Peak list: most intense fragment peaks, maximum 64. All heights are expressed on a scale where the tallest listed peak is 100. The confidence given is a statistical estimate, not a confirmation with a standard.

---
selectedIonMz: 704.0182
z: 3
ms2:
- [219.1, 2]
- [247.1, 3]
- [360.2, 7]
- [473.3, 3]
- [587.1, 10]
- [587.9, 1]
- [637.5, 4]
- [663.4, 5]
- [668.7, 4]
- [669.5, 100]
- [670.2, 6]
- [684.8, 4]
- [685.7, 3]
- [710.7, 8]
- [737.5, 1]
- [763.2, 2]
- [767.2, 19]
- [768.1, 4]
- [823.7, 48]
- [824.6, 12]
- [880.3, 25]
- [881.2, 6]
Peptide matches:
1) DMIILPEM[Carbamidomethyl]VGSMVGVYNGK 15%
2) DMIILPEMVGSM[Carbamidomethyl]VGVYNGK 15%
3) DMIILPE[Carbamidomethyl]MVGSMVGVYNGK 5%
Precursor neutral mass: 2109.033 Da
Labelled peaks, assuming the first: a2 219.1, b2 247.1, b3 360.2, b4 473.3, y6 637.5

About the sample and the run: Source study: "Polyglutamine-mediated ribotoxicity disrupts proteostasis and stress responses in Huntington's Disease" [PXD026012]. The study covers Homo sapiens and Mus musculus. The study asks how polyglutamine-expanded huntingtin disrupts translation, leading to ribosome pausing, collisions and eIF5A depletion in Huntington's disease models. Proteomics was done on isolated polysomes, including RNase-digested polysomes, and on detergent-resistant aggregate fractions from HD mouse brain and cultured cells. enzyme=trypsin. Fragment m/z values are accurate only to about 0.5.